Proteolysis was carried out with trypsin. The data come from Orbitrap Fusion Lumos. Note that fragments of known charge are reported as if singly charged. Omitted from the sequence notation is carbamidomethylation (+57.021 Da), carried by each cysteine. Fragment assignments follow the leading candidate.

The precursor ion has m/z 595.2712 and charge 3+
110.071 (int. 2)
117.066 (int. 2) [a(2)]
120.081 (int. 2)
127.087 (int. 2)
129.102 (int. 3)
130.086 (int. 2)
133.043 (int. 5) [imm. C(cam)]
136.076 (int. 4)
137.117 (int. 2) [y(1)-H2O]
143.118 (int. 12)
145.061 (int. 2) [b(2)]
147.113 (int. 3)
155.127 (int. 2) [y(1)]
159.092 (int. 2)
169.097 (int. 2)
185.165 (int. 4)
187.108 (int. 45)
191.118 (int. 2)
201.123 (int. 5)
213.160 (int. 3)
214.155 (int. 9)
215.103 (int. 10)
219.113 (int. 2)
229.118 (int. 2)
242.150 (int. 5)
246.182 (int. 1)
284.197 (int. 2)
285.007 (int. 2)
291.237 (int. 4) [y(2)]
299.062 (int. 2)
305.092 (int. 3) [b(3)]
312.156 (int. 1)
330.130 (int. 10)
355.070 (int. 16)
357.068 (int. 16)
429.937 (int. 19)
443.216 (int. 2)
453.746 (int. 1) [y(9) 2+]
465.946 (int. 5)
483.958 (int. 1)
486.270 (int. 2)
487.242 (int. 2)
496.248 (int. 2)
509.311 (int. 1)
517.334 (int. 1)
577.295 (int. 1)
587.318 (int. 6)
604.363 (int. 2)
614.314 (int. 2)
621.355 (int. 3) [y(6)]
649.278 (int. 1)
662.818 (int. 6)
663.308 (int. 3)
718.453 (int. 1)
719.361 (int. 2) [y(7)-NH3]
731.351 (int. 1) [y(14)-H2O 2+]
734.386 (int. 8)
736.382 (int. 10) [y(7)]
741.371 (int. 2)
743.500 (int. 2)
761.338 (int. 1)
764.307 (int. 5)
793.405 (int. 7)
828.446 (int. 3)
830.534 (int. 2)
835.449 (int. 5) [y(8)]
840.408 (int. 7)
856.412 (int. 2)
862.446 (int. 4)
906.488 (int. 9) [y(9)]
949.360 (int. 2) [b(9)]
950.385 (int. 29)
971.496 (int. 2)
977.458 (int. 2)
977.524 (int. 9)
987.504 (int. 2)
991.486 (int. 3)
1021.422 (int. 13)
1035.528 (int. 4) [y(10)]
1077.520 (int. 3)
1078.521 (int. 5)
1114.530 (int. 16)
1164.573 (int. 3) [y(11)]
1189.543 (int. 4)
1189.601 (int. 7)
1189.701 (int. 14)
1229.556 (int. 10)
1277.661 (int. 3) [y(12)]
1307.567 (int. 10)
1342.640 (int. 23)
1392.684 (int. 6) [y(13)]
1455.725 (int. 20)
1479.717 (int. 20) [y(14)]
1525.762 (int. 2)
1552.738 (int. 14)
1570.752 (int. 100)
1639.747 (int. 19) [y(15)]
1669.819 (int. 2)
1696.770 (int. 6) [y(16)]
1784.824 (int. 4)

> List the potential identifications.
- SGCSDLEEAVDSGADK[+8.0142]K[+8.0142], 0.99

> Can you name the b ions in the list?
b2, b3 and b9.

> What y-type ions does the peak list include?
y1, y2, y6, y7, y8, y9, y10, y11, y12, y13, y14, y15 and y16.

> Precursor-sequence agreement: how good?
+0.3 ppm, based on a calculated m/z of 595.2710.